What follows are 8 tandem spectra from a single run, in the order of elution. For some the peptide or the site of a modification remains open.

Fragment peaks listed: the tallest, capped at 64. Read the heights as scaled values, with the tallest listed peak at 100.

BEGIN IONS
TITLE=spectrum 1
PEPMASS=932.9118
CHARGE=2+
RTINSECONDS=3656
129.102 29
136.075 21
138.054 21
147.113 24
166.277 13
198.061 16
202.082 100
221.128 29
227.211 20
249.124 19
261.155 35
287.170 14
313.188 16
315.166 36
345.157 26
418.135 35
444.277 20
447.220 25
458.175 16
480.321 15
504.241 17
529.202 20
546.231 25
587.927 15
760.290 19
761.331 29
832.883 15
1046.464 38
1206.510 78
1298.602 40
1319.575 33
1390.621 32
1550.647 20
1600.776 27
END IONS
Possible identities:
* SNLC[+57.0215]ALC[+57.0215]IGDEQGE[+57.0215]NK (confidence 55%)
* SNLC[+57.0215]ALC[+57.0215]IGDE[+57.0215]QGENK (confidence 15%)
Annotated peaks, assuming the first: 147.113 -> y1 | 261.155 -> y2 | 447.220 -> y3 | 504.241 -> y4 | 761.331 -> y6 | 1046.464 -> y9 | 1206.510 -> y10 | 1319.575 -> y11 | 1390.621 -> y12 | 1550.647 -> y13 | 202.082 -> b2 | 315.166 -> b3 | 546.231 -> b5 | 129.102 -> y1-H2O | 458.175 -> b4-NH3 | 529.202 -> b5-NH3 | 287.170 -> a3 | 345.157 -> LC[+57.0215]A internal

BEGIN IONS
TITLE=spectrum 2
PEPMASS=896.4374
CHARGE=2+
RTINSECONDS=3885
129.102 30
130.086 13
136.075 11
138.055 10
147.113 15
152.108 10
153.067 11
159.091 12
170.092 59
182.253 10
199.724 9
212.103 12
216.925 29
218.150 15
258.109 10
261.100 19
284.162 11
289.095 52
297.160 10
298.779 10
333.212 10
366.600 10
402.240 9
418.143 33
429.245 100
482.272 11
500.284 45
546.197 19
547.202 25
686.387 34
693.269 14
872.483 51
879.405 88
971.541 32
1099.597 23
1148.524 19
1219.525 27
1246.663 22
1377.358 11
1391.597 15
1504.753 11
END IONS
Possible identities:
* [+43.0058]-NMEQFQVSVSVAPNAK (confidence 85%)
Share of listed intensity explained: 56%; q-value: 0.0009; Protein: Inter-alpha-trypsin inhibitor heavy chain H4 (ITIH4, Q14624)
Annotated peaks: 147.113 -> y1 | 218.150 -> y2 | 429.245 -> y4 | 500.284 -> y5 | 686.387 -> y7 | 872.483 -> y9 | 971.541 -> y10 | 1099.597 -> y11 | 1246.663 -> y12 | 289.095 -> b2 | 418.143 -> b3 | 546.197 -> b4 | 693.269 -> b5 | 129.102 -> y1-H2O | 130.086 -> y1-NH3 | 261.100 -> a2 | 212.103 -> PN internal | 258.109 -> EQ internal

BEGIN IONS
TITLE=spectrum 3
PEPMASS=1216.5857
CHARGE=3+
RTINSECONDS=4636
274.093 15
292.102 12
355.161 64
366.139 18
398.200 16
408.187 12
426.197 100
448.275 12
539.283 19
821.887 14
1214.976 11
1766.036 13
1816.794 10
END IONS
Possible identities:
* EQPAHREVQAEAGASATLSC[+57.0215]EVAQAQTEVTWYK selected as M+2 (confidence 55%)
Annotated peaks: 355.161 -> b3 | 426.197 -> b4 | 408.187 -> b4-H2O | 398.200 -> a4

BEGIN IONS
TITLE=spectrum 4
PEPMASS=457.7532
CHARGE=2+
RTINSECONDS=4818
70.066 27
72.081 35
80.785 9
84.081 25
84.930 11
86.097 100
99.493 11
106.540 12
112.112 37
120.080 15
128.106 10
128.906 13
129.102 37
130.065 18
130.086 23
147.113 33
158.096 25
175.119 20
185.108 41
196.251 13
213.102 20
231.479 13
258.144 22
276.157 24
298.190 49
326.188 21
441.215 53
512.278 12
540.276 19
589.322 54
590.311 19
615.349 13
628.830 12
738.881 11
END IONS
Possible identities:
* [+26.0157]-IWDVVEK (confidence 90%)
Share of listed intensity explained: 60%; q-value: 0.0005
Annotated peaks: 147.113 -> y1 | 276.157 -> y2 | 589.322 -> y5 | 326.188 -> b2 | 441.215 -> b3 | 129.102 -> y1-H2O | 130.086 -> y1-NH3 | 258.144 -> y2-H2O | 112.112 -> a1 | 298.190 -> a2 | 72.081 -> imm(V) | 84.081 -> imm(K-NH3) | 86.097 -> imm(L/I)

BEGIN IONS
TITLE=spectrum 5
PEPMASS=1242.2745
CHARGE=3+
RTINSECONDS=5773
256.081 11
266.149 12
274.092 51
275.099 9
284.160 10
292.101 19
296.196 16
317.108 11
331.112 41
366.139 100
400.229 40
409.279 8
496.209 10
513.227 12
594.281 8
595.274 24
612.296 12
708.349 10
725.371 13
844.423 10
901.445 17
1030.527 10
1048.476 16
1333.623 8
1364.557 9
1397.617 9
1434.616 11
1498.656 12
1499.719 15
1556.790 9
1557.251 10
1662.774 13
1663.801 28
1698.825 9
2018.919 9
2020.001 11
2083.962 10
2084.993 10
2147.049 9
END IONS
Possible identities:
* DNSPVVLAC[+57.0215]LITGYHPTSVTVTWYM[+15.9949]GTQSQPQR selected as M+2 (confidence 90%)
Share of listed intensity explained: 42%; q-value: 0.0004
Annotated peaks: 400.229 -> y3 | 844.423 -> y7 | 901.445 -> y8 | 1048.476 -> y9 | 1397.617 -> y11 | 1498.656 -> y12 | 1499.719 -> y26(2+) | 317.108 -> b3 | 513.227 -> b5 | 612.296 -> b6 | 725.371 -> b7 | 1333.623 -> y11-CH4SO | 496.209 -> b5-NH3 | 594.281 -> b6-H2O | 595.274 -> b6-NH3 | 708.349 -> b7-NH3 | 266.149 -> SPV-H2O internal | 284.160 -> SPV internal | 296.196 -> PVV internal | 409.279 -> PVVL internal

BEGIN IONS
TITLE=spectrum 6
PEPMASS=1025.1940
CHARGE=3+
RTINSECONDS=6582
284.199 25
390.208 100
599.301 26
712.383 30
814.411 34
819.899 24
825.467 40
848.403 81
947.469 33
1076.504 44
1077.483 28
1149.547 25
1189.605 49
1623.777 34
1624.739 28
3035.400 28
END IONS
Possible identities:
* AILEDLGLPLTSDDALM[+15.9949]VLEVC[+57.0215]QAVSQR selected as M+1 (confidence 85%)
Share of listed intensity explained: 64%; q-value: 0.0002; Protein: Hexokinase-3 (HK3, P52790)
Annotated peaks: 390.208 -> y3 | 848.403 -> y7 | 947.469 -> y8 | 1076.504 -> y9 | 1189.605 -> y10 | 712.383 -> b7 | 825.467 -> b8 | 284.199 -> LGL internal

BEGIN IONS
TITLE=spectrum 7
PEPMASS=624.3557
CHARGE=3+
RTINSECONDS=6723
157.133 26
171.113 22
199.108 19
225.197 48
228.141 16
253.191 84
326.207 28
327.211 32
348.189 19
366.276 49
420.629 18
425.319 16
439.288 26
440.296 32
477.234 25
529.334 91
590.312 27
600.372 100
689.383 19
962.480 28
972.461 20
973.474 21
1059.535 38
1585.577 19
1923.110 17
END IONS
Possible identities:
* [+26.0157]-LLIYAVLPTGDVIGDSAK (confidence 90%)
Share of listed intensity explained: 66%; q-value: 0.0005; Protein: Alpha-2-macroglobulin (A2M, P01023)
Annotated peaks: 477.234 -> y5 | 590.312 -> y6 | 689.383 -> y7 | 962.480 -> y10 | 1059.535 -> y11 | 253.191 -> b2 | 366.276 -> b3 | 529.334 -> b4 | 600.372 -> b5 | 225.197 -> a2 | 171.113 -> AV internal | 199.108 -> PT internal

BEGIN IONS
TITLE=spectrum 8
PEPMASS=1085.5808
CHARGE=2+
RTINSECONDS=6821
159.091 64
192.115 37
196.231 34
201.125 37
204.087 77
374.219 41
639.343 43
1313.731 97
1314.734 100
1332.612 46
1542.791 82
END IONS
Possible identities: no confident match

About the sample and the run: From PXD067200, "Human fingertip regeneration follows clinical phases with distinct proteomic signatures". Material from Homo sapiens was analysed. Sample details: material: wound fluid; clinical group: fingertip amputation wound; treatment: silicone finger cap. The enzyme used for digestion was trypsin. Measurements were performed with Q Exactive HF as the instrument.